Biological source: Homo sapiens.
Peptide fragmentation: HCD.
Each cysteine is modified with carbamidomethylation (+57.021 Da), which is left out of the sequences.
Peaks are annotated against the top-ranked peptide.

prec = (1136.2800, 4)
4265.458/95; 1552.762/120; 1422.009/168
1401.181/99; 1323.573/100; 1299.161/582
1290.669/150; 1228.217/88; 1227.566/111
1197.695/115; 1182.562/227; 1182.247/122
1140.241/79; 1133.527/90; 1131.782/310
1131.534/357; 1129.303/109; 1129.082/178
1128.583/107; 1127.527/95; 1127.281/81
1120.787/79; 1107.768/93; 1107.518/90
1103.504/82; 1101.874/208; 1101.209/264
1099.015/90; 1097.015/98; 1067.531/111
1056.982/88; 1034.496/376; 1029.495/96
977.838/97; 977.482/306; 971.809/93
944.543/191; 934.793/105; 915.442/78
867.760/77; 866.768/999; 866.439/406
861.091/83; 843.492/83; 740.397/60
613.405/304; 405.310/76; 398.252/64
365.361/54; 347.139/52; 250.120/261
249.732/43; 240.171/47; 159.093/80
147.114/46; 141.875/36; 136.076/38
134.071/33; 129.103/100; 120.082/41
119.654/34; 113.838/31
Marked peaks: 120.082 -> imm F | 129.103 -> y(1)-H2O | 136.076 -> imm Y | 147.114 -> y(1) | 159.093 -> imm W | 613.405 -> y(5) | 843.492 -> y(7) | 866.439 -> y(23)+++ | 866.768 -> y(23)+++ isotope | 915.442 -> y(24)+++ | 944.543 -> y(8) | 977.482 -> y(26)+++ | 1128.583 -> y(20)++ | 1129.082 -> y(20)++ isotope | 1131.782 -> precursor-H2O++++ | 1182.562 -> y(32)+++ | 1299.161 -> y(23)++ | 1323.573 -> b(10)-H2O | 1401.181 -> y(25)++
Best hit: YCLTLWCENTVGDQ[Deamidated]GFPDEPKESEKADANNQTTEPQLKK
Confidence: 45%
Other contenders: YCLTLWCEN[Deamidated]TVGDQGFPDEPKESEKADANNQTTEPQLKK, 30%; YCLTLWCENTVGDQGFPDEPKESEKADANNQTTEPQLKK as its M+1 isotope, 10%
Protein match: Neutrophil cytosol factor 2 (NCF2, P19878)
Organism: Homo sapiens
Neutral mass: 4541.091 Da